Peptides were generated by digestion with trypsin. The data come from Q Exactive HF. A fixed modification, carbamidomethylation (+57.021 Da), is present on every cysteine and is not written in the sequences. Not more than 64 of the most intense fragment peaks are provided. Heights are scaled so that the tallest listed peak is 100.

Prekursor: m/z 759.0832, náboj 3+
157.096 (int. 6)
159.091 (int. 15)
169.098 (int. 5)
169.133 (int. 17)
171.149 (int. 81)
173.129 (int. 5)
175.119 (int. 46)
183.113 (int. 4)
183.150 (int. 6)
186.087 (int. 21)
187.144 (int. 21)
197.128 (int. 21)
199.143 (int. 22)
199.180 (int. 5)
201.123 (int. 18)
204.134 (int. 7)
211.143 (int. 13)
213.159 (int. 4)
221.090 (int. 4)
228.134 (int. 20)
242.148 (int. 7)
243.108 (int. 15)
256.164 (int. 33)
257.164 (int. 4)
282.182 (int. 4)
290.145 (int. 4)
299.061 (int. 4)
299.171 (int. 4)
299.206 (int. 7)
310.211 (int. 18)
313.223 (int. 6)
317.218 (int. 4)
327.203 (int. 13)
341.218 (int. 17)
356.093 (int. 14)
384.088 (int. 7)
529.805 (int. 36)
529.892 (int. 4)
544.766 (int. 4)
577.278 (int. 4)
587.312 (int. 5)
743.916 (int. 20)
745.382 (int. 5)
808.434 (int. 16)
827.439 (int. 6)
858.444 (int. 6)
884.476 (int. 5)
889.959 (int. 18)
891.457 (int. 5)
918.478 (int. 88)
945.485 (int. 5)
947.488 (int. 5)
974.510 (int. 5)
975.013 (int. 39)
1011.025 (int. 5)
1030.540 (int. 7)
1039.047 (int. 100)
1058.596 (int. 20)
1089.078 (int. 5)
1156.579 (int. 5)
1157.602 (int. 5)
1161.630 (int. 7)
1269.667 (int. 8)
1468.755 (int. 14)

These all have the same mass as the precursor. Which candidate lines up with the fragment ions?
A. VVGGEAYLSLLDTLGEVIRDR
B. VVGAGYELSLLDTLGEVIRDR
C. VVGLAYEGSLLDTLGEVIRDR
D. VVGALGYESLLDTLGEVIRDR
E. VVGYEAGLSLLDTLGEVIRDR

Best fit: D

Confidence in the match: 0.99
Ion assignments: [(1039.05, "y19 2+"), (918.48, "y16 2+"), (171.15, "a2"), (175.12, "y1"), (975.01, "y17 2+"), (529.81, "y9 2+"), (256.16, "b3"), (199.14, "b2"), (743.92, "y13 2+"), (1058.60, "y9"), (228.13, "internal VGA"), (201.12, "internal SL"), (889.96, "y15 2+"), (341.22, "internal VGAL"), (808.43, "y14 2+"), (327.20, "b4"), (1269.67, "y11-NH3"), (1030.54, "y19-NH3 2+"), (299.21, "a4"), (242.15, "internal GAL"), (858.44, "b9-H2O"), (827.44, "y7-NH3"), (157.10, "internal VG"), (1156.58, "y10-NH3"), (587.31, "y10 2+"), (173.13, "internal SL-CO"), (299.17, "internal GALG"), (290.15, "y2"), (213.16, "internal VI"), (183.11, "internal SL-H2O"), (221.09, "internal GY")]